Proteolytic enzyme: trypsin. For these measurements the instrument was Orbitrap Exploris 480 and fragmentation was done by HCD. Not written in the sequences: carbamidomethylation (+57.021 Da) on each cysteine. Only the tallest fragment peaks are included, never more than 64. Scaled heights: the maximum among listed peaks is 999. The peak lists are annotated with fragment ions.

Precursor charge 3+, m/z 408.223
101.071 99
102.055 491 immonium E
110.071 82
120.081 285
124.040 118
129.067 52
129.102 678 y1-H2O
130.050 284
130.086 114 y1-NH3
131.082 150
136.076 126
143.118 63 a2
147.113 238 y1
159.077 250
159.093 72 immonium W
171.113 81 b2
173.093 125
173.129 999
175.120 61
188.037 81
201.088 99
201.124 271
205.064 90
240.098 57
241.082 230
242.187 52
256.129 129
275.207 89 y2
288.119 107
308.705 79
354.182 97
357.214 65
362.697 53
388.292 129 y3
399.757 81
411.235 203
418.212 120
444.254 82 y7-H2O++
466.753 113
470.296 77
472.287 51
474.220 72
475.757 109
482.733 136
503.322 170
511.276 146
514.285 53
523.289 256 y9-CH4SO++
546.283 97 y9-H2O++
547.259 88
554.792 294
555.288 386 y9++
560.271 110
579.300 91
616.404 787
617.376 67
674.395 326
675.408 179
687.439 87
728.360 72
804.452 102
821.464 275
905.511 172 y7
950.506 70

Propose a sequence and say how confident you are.
IGM(ox)TETWLKK - near certain, 99%